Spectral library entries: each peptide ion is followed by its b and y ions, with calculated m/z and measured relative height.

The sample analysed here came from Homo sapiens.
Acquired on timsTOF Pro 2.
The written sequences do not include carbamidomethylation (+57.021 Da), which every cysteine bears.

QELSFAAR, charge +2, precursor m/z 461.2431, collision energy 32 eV
317.193 55 y3
371.193 35 b3
464.262 42 y4
551.294 100 y5
664.378 46 y6
793.420 38 y7

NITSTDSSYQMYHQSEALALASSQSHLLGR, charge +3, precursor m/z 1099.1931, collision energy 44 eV
345.224 100 y3
458.309 87 y4
984.522 51 y9
1034.532 67 y19(2+)
1055.559 31 y10
1534.723 68 y28(2+)

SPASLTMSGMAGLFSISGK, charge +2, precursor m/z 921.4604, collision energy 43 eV
256.129 74 b3
291.166 24 y3
343.161 44 b4
404.250 41 y4
456.245 100 b5
491.282 63 y5
557.293 67 b6
638.351 63 y6
688.333 36 b7
808.456 56 y8
832.387 17 b9
879.493 17 y9
963.427 22 b10
1034.464 56 b11
1067.555 32 y11
1154.587 34 y12
1204.570 52 b13
1285.628 47 y13
1351.638 50 b14
1386.676 16 y14